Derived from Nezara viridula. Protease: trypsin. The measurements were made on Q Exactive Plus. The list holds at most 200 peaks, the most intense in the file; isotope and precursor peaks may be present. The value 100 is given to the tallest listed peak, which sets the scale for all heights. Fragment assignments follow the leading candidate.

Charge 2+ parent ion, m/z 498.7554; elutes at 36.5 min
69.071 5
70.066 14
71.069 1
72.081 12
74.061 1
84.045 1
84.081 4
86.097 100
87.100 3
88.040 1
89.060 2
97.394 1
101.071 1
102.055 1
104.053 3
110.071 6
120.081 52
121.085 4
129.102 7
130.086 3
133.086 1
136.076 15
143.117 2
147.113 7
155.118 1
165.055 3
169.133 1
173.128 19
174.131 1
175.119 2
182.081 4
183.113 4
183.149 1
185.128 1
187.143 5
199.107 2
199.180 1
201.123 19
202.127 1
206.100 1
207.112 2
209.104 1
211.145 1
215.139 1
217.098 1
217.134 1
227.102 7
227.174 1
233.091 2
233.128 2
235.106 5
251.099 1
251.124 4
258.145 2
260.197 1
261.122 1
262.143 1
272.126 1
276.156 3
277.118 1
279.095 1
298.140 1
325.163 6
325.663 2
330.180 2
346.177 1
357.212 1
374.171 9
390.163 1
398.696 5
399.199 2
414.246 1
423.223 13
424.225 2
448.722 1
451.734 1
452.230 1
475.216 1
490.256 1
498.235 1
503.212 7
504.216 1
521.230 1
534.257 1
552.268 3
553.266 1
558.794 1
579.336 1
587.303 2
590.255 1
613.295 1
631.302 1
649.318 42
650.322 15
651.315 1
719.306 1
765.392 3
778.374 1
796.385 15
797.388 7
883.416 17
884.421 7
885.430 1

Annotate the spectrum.
y1 +K 147.113 | y2 +E 276.156 | y3 +F 423.223 | y4 +E 552.268 | y5 +P 649.318 | y5(2+) 325.163 | y6 +F 796.385 | y6(2+) 398.696 | y7 +S 883.416 | b2 +IS 201.123 | y1-H2O 129.102 | y1-NH3 130.086 | y2-H2O 258.145 | y4-H2O 534.257 | y5-H2O 631.302 | y6-H2O 778.374 | b2-H2O 183.113 | b3-H2O 330.180 | a2 173.128 | int(PE-CO) 199.107 | int(SF-CO) 207.112 | int(SF-H2O) 217.098 | int(PE) 227.102 | int(SF) 235.106 | int(EF) 277.118 | int(FPE) 374.171 | int(PEFE) 503.212 | immonium P 70.066 | immonium E-H2O 84.045 | immonium K-NH3 84.081 | immonium L/I 86.097 | immonium E 102.055 | immonium F 120.081 | immonium P isotope 71.069 | immonium L/I isotope 87.100 | immonium F isotope 121.085 | a2 isotope 174.131 | b2 isotope 202.127 | y5(2+) isotope 325.663 | y6(2+) isotope 399.199 | y3 isotope 424.225 | int(PEFE) isotope 504.216 | y4 isotope 553.266 | y5 isotope 650.322 | y6 isotope 797.388 | y7 isotope 884.421 | y7 2nd isotope 885.430

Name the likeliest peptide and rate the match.
ISFPEFEK
Conf.: 99%
Competing matches: n/a

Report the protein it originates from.
Plastin-2 (NEZAVI_LOCUS3839, A0A9P0EFZ8), residues 80 to 87.

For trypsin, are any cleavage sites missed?
The peptide contains none.

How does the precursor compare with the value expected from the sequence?
m/z (calc) = 498.7555; error = -0.2 ppm.

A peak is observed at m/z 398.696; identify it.
You are looking at y6(2+) at m/z 398.696, which corresponds to the last 6 residues (FPEFEK), charge 2+.